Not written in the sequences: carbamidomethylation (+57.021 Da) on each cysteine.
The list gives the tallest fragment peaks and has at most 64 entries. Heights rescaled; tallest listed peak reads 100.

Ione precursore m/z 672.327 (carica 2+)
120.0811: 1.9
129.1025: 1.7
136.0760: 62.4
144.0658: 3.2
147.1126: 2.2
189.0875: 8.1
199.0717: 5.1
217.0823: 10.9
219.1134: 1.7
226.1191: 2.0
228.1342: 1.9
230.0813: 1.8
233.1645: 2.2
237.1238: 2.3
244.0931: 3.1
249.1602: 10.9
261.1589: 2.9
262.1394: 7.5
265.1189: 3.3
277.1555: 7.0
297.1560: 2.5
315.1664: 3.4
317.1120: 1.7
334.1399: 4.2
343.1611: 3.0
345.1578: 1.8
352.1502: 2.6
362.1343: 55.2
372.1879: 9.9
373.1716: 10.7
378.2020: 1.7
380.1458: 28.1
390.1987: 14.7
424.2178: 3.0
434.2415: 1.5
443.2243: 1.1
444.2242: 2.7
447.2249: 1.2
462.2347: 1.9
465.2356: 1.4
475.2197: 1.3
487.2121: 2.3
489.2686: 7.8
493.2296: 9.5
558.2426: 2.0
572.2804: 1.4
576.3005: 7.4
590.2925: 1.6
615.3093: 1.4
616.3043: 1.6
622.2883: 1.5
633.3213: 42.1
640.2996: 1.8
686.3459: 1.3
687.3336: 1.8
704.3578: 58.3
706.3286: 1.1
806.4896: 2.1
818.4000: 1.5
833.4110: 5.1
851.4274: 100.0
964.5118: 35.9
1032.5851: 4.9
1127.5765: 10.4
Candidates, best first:
#1 DTYLFAGSVQDK (prob. 75%)
#2 DTYIFAGSVQDK (prob. 20%)
Neutral mass: 1342.639 Da
Peak labels (top candidate):
y8	851.43
Imm-Y	136.08
y7	704.36
b3-H2O	362.13
y6	633.32
y9	964.51
b3	380.15
y3	390.20
YL-CO internal	249.16
b2	217.08
y3-NH3	373.17
y10	1127.58
y3-H2O	372.19
b4	493.23
a2	189.09
y4	489.27
y2	262.14
y5	576.30
YL internal	277.16
y8-H2O	833.41
b2-H2O	199.07
SVQ internal	315.17
TY internal	265.12
QD internal	244.09
VQD internal	343.16
LF internal	261.16
a3	352.15
SVQ-H2O internal	297.16
TY-CO internal	237.12
LF-CO internal	233.16
y1	147.11
VQ internal	228.13
Imm-F	120.08
y7-NH3	687.33
b5	640.30
y1-H2O	129.10
FA internal	219.11
TYL internal	378.20
b5-H2O	622.29
y6-H2O	615.31
a4	465.24
y7-H2O	686.35
b4-H2O	475.22

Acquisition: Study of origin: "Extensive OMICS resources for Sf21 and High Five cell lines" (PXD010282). Organisms in this study: Spodoptera frugiperda and Trichoplusia ni. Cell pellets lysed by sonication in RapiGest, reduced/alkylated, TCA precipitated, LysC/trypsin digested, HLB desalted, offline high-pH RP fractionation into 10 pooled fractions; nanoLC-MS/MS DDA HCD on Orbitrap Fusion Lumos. Conditions of this sample: strain: High Five; material: cells; extract: tryptic peptides, high pH reversed-phase prefractionated; method: MaxQuant Andromeda peak list, HCD FTMS. The digest was prepared with trypsin. Where isotope peaks gave a fragment's charge, it was converted to its singly charged m/z.